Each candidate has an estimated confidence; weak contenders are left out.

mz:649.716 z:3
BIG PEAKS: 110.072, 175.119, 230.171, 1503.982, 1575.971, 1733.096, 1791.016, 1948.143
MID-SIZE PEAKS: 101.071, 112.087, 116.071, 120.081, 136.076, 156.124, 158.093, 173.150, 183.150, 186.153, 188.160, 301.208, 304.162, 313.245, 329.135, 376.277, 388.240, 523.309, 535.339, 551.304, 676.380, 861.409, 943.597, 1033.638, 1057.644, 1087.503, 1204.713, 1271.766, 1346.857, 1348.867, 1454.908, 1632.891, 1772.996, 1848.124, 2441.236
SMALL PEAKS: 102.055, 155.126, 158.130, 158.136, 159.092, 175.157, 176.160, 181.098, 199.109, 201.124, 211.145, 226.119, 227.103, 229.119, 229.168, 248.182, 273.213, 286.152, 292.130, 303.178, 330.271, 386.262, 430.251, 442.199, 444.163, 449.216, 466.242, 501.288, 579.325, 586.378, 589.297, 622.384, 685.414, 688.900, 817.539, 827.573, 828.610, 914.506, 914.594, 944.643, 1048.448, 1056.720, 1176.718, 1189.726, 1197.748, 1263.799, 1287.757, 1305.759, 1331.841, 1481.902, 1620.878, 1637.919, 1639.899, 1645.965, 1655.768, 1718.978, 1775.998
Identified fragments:
* 175.119 = y1 +R
* 303.178 = y2 +Q
* 466.242 = y3 +Y
* 579.325 = y4 +I
* 676.380 = y5 +P
* 1033.638 = y6 +K[TMT6plex]
* 914.506 = b5
* 1271.766 = b6 +K[TMT6plex]
* 1481.902 = b8 +PI
* 158.093 = y1-NH3
* 286.152 = y2-NH3
* 449.216 = y3-NH3
* 101.071 = immonium Q
* 112.087 = immonium R-NH3
* 136.076 = immonium Y
* 230.171 = cleaved tag
Proposed peptides:
#1 [TMT6plex]-DLDLK[Succinyl]K[TMT6plex]PIYQR: 0.85
Chemical formula: C83[13C]8H149N19[15N]2O25; Matched intensity: 30%; Backbone bonds with an ion: 6 of 10; Precursor neutral mass: 1946.126 Da; Stretches of unproven order: D1-K5

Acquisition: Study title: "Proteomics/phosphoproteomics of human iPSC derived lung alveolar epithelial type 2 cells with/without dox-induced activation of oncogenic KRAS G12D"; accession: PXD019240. The biological material was derived from Homo sapiens. Conditions of this sample: strain: iPSC line with NKX2-1 GFP and SFTPC tdTomato reporters; material: iPSC-derived alveolar epithelial type 2 cells; genotype: doxycycline-inducible KRAS G12D in AAVS1; extract: whole proteome; tmt mix: doxycycline vs vehicle. Digestion was done with trypsin. Measurements were performed with Q Exactive HF-X as the instrument. Charge deconvolution was applied to those fragments whose charge was readable.